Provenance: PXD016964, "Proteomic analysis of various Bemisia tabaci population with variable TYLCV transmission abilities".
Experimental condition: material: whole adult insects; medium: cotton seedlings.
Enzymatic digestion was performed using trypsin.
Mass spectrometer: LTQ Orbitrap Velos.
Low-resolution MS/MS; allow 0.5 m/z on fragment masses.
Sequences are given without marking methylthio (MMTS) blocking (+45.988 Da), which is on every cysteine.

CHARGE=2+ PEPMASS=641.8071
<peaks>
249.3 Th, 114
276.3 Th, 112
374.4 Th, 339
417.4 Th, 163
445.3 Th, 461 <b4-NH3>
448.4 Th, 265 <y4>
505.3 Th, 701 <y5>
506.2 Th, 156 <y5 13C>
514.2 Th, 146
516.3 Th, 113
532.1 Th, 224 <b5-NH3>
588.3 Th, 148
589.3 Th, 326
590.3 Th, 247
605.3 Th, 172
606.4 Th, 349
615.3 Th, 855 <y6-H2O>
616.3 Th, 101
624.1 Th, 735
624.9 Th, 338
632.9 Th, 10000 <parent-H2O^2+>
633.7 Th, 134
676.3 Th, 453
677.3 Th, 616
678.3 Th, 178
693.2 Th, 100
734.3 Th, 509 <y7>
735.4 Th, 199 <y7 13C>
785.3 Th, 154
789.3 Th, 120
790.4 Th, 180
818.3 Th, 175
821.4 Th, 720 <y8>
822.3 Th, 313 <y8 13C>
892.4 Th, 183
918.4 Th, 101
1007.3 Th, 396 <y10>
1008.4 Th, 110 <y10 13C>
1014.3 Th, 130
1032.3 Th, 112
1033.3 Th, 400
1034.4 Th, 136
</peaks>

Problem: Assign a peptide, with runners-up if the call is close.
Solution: QFDASTQGPGFK
Est. probability: 99%